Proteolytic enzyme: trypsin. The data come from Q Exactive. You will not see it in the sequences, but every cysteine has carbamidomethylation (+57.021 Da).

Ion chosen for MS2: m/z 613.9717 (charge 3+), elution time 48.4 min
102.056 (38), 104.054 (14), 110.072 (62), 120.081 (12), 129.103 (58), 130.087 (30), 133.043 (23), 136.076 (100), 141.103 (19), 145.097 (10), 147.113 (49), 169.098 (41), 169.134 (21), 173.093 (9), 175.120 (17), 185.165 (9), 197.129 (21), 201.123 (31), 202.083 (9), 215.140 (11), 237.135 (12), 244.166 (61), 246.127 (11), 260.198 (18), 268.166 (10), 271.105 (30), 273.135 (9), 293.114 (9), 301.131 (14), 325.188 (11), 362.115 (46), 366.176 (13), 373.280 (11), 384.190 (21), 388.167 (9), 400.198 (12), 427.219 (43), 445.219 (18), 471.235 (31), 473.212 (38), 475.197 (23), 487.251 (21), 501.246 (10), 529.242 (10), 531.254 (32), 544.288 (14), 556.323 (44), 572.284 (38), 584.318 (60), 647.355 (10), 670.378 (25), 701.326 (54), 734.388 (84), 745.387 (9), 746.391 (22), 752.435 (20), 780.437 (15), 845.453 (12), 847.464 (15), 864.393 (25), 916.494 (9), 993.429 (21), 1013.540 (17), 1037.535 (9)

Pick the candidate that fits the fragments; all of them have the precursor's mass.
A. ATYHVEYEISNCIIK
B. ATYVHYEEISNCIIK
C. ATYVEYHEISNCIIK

Final answer: A, ATYHVEYEISNCIIK.

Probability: 99%
Fragment assignments: [(147.113, "y1"), (260.198, "y2"), (373.280, "y3"), (647.355, "y5"), (734.388, "y6"), (847.464, "y7"), (173.093, "b2"), (473.212, "b4"), (572.284, "b5"), (701.326, "b6"), (864.393, "b7"), (993.429, "b8"), (129.103, "y1-H2O"), (130.087, "y1-NH3"), (145.097, "a2"), (445.219, "a4"), (544.288, "a5"), (362.115, "internal SNC"), (366.176, "internal HVE"), (388.167, "internal NCI"), (400.198, "internal YHV"), (475.197, "internal ISNC"), (501.246, "internal TYHV"), (529.242, "internal YHVE"), (102.056, "immonium E"), (110.072, "immonium H"), (133.043, "immonium C(cam)"), (136.076, "immonium Y")]